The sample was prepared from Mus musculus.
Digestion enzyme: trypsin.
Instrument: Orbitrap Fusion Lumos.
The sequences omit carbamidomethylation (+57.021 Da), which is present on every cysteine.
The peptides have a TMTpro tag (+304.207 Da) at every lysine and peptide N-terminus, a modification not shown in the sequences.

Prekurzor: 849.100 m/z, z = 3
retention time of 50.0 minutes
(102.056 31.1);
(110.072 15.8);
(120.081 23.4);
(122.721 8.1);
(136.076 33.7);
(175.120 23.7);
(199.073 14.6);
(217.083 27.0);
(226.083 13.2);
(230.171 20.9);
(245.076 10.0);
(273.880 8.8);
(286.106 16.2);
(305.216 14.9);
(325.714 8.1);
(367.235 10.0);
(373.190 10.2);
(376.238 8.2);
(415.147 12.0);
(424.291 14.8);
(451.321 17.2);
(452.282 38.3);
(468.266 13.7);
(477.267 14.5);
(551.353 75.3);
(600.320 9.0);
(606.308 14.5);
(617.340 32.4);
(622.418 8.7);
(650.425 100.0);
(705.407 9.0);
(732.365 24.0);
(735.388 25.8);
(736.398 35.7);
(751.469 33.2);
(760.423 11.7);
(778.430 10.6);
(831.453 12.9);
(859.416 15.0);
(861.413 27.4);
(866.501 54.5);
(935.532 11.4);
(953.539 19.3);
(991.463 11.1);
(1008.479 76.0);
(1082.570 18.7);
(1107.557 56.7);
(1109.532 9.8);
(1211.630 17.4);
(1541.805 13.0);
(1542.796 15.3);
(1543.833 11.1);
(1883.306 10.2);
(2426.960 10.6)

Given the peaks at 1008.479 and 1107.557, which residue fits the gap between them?
The gap amounts to 99.078; the matching residue is valine (V) at residue mass 99.068.

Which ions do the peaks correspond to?
650.43 (b(3)) | 1008.48 (y(8)) | 551.35 (b(2)) | 1107.56 (y(9)) | 866.50 (b(5)) | 452.28 (b(1)) | 751.47 (b(4)) | 617.34 (y(5)) | 102.06 (immonium E) | 861.41 (y(7)) | 217.08 (internal-TD) | 732.37 (y(6)) | 175.12 (y(1)) | 120.08 (immonium F) | 953.54 (b(6)) | 1082.57 (b(7)) | 1211.63 (b(8)) | 305.22 (tag ion) | 424.29 (a(1)) | 199.07 (internal-TD-H2O) | 935.53 (b(6)-H2O) | 991.46 (y(8)-NH3) | 373.19 (y(3)-NH3) | 245.08 (internal-ED) | 600.32 (y(5)-NH3) | 622.42 (a(3))

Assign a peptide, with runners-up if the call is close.
FVVTDSEENIVFEDNLQSR (confidence 0.99)

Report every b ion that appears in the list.
b1, b2, b3, b4, b5, b6, b7 and b8.

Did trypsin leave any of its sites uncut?
None.

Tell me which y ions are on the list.
y1, y5, y6, y7, y8 and y9.